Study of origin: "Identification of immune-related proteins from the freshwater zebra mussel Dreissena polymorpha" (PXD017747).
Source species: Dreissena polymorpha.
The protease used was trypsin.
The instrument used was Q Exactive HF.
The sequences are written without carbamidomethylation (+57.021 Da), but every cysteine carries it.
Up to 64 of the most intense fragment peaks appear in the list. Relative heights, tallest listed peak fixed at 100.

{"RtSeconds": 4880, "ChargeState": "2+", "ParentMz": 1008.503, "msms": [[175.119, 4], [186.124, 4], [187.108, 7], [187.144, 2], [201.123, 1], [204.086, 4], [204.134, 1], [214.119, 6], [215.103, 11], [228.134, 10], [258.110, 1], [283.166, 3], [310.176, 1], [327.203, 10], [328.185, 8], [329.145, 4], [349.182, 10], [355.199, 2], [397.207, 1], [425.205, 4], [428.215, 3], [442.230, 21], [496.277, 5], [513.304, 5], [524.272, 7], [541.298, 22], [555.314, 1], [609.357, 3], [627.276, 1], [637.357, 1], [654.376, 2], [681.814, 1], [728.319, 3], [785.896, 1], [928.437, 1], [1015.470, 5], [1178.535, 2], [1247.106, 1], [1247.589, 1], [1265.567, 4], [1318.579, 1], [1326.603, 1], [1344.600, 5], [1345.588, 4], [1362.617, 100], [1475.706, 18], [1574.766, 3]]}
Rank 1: DVLNVIPSYSSLTYDSSR
Estimated confidence: 99%
Mods: none | Formula: C88H138N22O32 | Theoretical neutral mass: 2014.9848 Da | Protein's organism: Dreissena polymorpha | Precursor neutral mass: 2014.991 Da | Residues whose order the peaks leave open: D1-V2, S11-L12, Y14-D15
Ion assignments: 175.119 y1; 186.124 internal NV-CO; 187.108 a2; 201.123 internal SL; 214.119 internal NV; 215.103 b2; 228.134 internal LN; 310.176 b3-H2O; 327.203 internal VLN; 328.185 b3; 349.182 y3; 425.205 b4-NH3; 442.230 b4; 513.304 a5; 524.272 b5-NH3; 541.298 b5; 627.276 y5; 637.357 b6-NH3; 654.376 b6; 681.814 y12(2+); 728.319 y6; 928.437 y8; 1015.470 y9; 1178.535 y10; 1265.567 y11; 1344.600 y12-H2O; 1345.588 y12-NH3; 1362.617 y12; 1475.706 y13; 1574.766 y14